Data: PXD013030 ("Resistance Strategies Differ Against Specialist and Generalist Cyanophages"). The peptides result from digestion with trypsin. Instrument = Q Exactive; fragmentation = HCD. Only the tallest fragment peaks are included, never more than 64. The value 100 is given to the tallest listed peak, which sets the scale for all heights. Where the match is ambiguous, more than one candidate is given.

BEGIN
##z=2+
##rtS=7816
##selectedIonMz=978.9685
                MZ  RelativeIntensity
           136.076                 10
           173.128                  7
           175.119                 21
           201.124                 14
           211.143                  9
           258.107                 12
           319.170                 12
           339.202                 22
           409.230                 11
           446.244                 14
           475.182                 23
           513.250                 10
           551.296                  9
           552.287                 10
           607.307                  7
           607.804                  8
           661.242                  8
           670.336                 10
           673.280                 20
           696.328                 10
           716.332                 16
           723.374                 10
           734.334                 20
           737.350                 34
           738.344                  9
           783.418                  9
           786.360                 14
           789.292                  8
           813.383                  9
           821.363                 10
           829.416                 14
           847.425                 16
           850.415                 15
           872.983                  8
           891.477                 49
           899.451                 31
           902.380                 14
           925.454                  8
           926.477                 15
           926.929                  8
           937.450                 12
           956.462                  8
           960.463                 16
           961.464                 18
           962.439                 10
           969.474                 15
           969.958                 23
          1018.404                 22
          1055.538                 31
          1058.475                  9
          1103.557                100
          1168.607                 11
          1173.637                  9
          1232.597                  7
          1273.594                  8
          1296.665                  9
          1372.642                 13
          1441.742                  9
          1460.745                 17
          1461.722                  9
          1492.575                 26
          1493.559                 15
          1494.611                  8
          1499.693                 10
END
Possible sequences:
1. [+57.0215]-AESSNDQLGVLIC[+57.0215]GHGSR, probability 60%
2. AE[+57.0215]SSNDQLGVLIC[+57.0215]GHGSR, probability 10%
Measured neutral mass: 1955.922 Da
What each peak is under the best match:
175.119 → y1
258.107 → b2
319.170 → y3
513.250 → y5
661.242 → b6
673.280 → y6
786.360 → y7
789.292 → b7
850.415 → y16^2
899.451 → y8
902.380 → b8
969.958 → prec-18^2
1055.538 → y10
1058.475 → b10
1168.607 → y11
1296.665 → y12